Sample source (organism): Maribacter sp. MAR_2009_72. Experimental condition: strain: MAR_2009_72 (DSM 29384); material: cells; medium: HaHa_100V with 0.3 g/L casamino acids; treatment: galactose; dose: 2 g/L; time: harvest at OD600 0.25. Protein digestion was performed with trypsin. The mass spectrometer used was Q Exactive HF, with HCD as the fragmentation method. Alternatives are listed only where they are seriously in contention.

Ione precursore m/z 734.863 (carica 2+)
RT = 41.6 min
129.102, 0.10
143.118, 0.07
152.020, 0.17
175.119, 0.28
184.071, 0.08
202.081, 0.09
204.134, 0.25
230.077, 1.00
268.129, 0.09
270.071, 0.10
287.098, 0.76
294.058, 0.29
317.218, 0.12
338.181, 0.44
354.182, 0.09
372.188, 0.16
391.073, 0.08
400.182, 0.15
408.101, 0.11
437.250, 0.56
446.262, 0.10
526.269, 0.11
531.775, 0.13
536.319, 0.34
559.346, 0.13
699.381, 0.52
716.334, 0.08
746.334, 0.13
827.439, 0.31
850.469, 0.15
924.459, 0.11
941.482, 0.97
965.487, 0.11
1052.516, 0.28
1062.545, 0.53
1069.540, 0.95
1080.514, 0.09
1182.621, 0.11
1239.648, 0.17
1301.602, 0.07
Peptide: NDGLQNQYVVYR - 0.99
Modifications: none; Formula: C64H97N19O21; Calculated mass: 1467.7106 Da; Intensity explained: 70%; Bond coverage: 10 of 11; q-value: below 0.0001; Measured neutral mass: 1467.711 Da; Residues the ladder does not order: N1-D2
Fragment ions: 230.077 = b2, 941.482 = y7, 1069.540 = y8, 287.098 = b3, 437.250 = y3, 699.381 = y5, 338.181 = y2, 536.319 = y4, 827.439 = y6, 1052.516 = y8-NH3, 175.119 = y1, 1239.648 = y10, 372.188 = a4, 400.182 = b4, 924.459 = y7-NH3, 1182.621 = y9, 270.071 = b3-NH3, 202.081 = a2